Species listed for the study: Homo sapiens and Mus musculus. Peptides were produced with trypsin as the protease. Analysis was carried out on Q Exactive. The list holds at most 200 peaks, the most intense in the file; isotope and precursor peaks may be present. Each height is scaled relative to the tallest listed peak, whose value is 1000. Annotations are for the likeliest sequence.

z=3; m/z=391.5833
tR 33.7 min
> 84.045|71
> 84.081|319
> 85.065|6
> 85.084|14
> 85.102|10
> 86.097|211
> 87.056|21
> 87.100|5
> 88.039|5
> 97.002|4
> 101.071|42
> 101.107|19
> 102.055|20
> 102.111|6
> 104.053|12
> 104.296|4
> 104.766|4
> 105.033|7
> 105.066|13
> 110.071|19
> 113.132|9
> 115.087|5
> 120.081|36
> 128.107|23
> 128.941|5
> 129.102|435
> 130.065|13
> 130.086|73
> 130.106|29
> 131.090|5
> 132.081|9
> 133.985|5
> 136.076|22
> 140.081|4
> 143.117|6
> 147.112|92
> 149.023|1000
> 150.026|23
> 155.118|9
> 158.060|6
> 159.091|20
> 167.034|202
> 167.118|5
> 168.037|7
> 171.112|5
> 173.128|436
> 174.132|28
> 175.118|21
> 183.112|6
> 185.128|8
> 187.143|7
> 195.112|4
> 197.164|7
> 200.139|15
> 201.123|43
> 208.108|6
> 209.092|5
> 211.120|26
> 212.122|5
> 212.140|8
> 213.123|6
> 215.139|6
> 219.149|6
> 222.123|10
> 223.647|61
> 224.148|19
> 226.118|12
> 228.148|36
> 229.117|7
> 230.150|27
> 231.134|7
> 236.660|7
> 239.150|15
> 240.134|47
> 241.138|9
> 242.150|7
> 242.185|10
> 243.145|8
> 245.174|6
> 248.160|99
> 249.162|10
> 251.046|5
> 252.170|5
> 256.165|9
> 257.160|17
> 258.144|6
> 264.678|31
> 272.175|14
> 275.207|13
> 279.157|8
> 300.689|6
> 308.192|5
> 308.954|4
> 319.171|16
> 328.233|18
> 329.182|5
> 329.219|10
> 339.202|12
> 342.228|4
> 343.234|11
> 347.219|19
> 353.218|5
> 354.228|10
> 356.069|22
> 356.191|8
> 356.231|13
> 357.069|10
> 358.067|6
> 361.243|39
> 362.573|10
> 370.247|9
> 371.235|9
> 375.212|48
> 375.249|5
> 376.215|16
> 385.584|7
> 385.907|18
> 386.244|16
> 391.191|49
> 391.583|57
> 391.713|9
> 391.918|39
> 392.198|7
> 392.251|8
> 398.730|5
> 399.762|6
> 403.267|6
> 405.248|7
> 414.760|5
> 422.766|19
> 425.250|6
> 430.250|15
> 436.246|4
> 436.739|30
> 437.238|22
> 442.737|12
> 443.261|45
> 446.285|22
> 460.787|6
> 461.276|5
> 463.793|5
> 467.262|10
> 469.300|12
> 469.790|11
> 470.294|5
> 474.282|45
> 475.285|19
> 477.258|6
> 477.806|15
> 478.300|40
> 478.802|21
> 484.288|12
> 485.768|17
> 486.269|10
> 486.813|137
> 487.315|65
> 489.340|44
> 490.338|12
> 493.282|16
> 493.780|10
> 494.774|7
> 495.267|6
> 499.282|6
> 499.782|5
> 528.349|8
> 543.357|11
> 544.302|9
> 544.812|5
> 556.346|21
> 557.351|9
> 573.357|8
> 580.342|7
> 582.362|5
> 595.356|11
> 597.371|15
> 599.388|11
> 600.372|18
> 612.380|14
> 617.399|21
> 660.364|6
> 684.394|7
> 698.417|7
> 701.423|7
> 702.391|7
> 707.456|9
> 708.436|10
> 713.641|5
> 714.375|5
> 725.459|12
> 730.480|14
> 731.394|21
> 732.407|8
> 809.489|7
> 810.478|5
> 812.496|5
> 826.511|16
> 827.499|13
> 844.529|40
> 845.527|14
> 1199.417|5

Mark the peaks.
84.045 = imm Q-NH3, 84.081 = imm K-NH3, 85.084 = imm K-NH3+i, 86.097 = imm L/I, 87.056 = imm N, 87.100 = imm L/I+i, 101.071 = imm Q, 101.107 = imm K, 129.102 = y1-H2O, 130.086 = y1-NH3, 130.106 = y1-H2O+i, 131.090 = y1-NH3+i, 147.112 = y1, 173.128 = a2, 174.132 = a2+i, 183.112 = b2-H2O, 201.123 = b2, 230.150 = y2-H2O, 231.134 = y2-NH3, 236.660 = y4-NH3(2+), 245.174 = y4(2+), 248.160 = y2, 249.162 = y2+i, 300.689 = y5-NH3(2+), 329.219 = b3, 343.234 = y3-H2O, 356.191 = internal NIQ, 356.231 = internal IKN, 361.243 = y3, 362.573 = y9(3+), 370.247 = internal IQK, 385.584 = precursor-H2O(3+), 385.907 = precursor-NH3(3+), 386.244 = precursor-NH3(3+)+i, 391.583 = precursor(3+), 391.918 = precursor(3+)+i, 392.251 = precursor(3+)+2i, 422.766 = y7(2+), 425.250 = b4-H2O, 443.261 = b4, 477.806 = y8-H2O(2+), 478.300 = y8-NH3(2+), 478.802 = y8-NH3(2+)+i, 484.288 = internal KNIQ, 486.813 = y8(2+), 487.315 = y8(2+)+i, 489.340 = y4, 528.349 = a5, 543.357 = y9(2+), 556.346 = b5, 557.351 = b5+i, 599.388 = y5-H2O, 600.372 = y5-NH3, 617.399 = y5, 684.394 = b6, 730.480 = y6, 812.496 = b7, 826.511 = y7-H2O, 827.499 = y7-NH3, 844.529 = y7, 845.527 = y7+i

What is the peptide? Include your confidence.
SIKNIQKITK (prob. 0.99)